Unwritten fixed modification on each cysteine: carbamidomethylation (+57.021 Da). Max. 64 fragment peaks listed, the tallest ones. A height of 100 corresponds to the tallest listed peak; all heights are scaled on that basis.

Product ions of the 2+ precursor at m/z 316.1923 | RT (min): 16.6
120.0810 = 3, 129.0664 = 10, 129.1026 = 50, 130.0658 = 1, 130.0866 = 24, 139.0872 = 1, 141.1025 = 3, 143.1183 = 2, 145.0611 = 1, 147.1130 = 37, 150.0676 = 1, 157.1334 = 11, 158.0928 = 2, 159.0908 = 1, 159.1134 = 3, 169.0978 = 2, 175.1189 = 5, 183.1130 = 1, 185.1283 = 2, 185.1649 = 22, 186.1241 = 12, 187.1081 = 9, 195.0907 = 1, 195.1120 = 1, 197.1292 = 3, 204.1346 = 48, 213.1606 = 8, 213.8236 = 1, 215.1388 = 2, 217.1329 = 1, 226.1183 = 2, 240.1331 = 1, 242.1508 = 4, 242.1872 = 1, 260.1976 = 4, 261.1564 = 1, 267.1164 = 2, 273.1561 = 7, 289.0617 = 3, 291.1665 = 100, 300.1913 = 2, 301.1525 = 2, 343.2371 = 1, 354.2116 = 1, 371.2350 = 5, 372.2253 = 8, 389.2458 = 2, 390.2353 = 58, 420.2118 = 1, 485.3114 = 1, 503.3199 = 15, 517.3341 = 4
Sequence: GAIVSGK
Chance of being right: 0.99
Other candidates: none
Modified residues: none
Calculated mass: 630.3701 Da
Share of listed intensity explained: 87%
Source protein: 30S ribosomal protein S1 (rpsA, B4ET27)
Taxon: Proteus mirabilis
Neutral mass: 630.370 Da
What each peak is: y1 147.1130, y2 204.1346, y3 291.1665, y4 390.2353, y5 503.3199, b2 129.0664, b3 242.1508, y1-H2O 129.1026, y1-NH3 130.0866, y2-H2O 186.1241, y2-NH3 187.1081, y3-H2O 273.1561, y4-H2O 372.2253, y5-H2O 485.3114, int(SG) 145.0611, int(AI-CO) 157.1334, int(AI) 185.1283, int(IV-CO) 185.1649, int(IV) 213.1606, int(IVS) 300.1913

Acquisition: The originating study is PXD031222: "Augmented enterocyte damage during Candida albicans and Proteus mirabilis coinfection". Organisms in this study: Candida albicans and Proteus mirabilis HI4320. Recorded for this sample: strain: HI4320; medium: KBM cell culture medium; treatment: none (unconditioned medium); time: 5 h. Cleavage enzyme: trypsin. Mass spectrometer used: Q Exactive HF.